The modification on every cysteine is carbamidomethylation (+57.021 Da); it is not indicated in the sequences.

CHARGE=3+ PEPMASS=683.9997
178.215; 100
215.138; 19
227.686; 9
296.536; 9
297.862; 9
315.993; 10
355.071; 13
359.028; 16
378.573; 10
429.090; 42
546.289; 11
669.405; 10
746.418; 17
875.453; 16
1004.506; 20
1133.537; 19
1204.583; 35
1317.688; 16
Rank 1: ELLDMMIAEEESLK(gg)ER (good)
Modifications: a diglycine remnant of ubiquitin on K14; Formula: C85H144N22O32S2; Explained intensity: 40%; Protein's organism: Homo sapiens; Observed mass: 2048.977 Da; Residues whose order the peaks leave open: E1-M6, S12-L13, K14-R16
Explained peaks: 1204.583: y9, 1004.506: y7, 1133.537: y8, 215.138: a2, 746.418: y5, 1317.688: y10, 875.453: y6, 546.289: y3

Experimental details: The sample is from Homo sapiens. Protease: trypsin. The fragmentation method was HCD, and the measurements were made on Orbitrap Fusion Lumos.